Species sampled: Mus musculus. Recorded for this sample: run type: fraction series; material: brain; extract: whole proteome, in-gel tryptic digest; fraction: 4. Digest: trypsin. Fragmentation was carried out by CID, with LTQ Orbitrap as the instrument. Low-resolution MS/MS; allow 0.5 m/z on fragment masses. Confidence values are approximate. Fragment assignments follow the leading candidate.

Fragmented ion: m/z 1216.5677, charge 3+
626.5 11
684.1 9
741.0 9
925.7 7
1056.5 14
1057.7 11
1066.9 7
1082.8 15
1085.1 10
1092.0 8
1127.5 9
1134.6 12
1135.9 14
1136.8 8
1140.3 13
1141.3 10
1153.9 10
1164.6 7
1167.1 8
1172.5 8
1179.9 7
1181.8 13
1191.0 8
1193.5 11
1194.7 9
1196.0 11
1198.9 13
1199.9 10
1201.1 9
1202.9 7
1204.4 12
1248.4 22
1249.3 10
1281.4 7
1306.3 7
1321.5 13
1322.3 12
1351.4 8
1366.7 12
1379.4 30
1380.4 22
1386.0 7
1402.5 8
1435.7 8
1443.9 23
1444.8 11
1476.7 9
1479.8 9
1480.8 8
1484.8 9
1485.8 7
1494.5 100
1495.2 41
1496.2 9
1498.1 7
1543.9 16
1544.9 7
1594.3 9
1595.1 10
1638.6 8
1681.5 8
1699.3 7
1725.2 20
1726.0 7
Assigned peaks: y6 626.5, y10 1056.5, y12 1366.7, y12(2+) 684.1, y13 1479.8, y19(2+) 1082.8, y20(2+) 1140.3, y22(2+) 1248.4, y23(2+) 1321.5, y24(2+) 1379.4, y25(2+) 1443.9, y26(2+) 1494.5, y27(2+) 1543.9, y28(2+) 1594.3, y30(2+) 1681.5, y31(2+) 1725.2, b14 1484.8, b20(2+) 1085.1, y10 13C 1057.7, y13 13C 1480.8, b14 13C 1485.8
Assignment: QASSSTVTEDFSEDSEVQQILFYEDSVAAHLSK
Conf.: 99%
Theoretical neutral mass: 3646.6799 Da; Precursor error: +0.4 ppm; Matched intensity: 46%; Bond coverage: 15 of 32; Protein: Diacylglycerol kinase delta (Dgkd, E9PUQ8); Stretches of unproven order: Q1-A2, S12-E13, S15-I20, F22-Y23, E24-V27, A28-K33